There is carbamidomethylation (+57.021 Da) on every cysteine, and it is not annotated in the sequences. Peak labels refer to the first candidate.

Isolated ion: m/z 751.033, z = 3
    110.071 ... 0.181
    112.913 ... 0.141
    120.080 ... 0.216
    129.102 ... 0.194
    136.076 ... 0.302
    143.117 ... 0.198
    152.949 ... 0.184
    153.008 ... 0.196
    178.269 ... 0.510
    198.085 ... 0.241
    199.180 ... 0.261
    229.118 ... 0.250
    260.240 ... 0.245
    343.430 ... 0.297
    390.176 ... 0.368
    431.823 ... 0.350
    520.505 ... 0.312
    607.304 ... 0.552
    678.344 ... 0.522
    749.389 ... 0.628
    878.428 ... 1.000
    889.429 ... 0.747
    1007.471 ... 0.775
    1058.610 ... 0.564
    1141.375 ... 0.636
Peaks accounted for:
129.10 y1-18
143.12 a2
607.30 y4
678.34 y5
749.39 y6
878.43 y7
1007.47 y8
Assignment: AVVM[Oxidation]IGEIGGTAEEEAAEW[Dioxidation]IK, 40%; something else, 60%
Measured neutral mass: 2250.077 Da

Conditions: The sample was obtained from Staphylococcus aureus. For digestion, trypsin was used. The measurements were made on Orbitrap Fusion Lumos.